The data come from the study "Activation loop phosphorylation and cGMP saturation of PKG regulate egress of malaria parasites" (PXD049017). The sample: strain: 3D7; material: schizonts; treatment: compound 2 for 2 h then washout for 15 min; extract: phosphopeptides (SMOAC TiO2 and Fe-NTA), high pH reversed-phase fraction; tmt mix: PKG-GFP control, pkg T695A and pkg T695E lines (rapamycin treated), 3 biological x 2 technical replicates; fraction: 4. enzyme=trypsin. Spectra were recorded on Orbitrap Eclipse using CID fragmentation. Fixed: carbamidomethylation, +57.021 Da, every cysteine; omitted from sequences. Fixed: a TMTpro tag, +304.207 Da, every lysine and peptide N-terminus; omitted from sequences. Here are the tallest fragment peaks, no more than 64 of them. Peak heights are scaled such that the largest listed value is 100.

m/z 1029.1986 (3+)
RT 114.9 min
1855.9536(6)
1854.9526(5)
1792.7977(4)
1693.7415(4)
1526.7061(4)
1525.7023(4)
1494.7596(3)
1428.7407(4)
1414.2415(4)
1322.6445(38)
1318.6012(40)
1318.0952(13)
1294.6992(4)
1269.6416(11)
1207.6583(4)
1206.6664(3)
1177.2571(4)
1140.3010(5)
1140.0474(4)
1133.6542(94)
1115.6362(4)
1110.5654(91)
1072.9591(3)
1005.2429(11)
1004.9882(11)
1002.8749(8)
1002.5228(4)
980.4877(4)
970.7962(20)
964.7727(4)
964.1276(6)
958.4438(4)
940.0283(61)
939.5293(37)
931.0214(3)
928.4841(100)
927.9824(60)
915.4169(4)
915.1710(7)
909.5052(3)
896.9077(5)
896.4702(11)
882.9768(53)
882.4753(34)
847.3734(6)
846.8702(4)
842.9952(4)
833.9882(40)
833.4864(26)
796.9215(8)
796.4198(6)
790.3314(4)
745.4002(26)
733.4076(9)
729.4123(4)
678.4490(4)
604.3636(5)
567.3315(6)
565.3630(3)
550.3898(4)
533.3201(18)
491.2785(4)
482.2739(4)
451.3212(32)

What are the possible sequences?
- GELEYVDPDIRPPS[Phospho]PPPIYDK (near certain, 99%)

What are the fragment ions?
451.32 [y1], 729.41 [y3], 1133.65 [y7], 567.33 [y7^2+], 1494.76 [y10], 882.48 [y12^2+], 491.28 [b2], 604.36 [b3], 733.41 [b4], 896.47 [b5], 1110.57 [b7], 1322.64 [b9], 796.42 [b11^2+], 1115.64 [y7-H2O], 833.49 [y12-H3PO4^2+], 1854.95 [b14-H3PO4], 927.98 [b14-H3PO4^2+], 482.27 [PDIR internal], 796.92 [b11^2+ iso1], 833.99 [y12-H3PO4^2+ iso1], 882.98 [y12^2+ iso1], 928.48 [b14-H3PO4^2+ iso1], 1855.95 [b14-H3PO4 iso1]

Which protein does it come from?
Branchpoint-bridging protein (PF3D7_0623600, C6KT72), residues 92 to 112.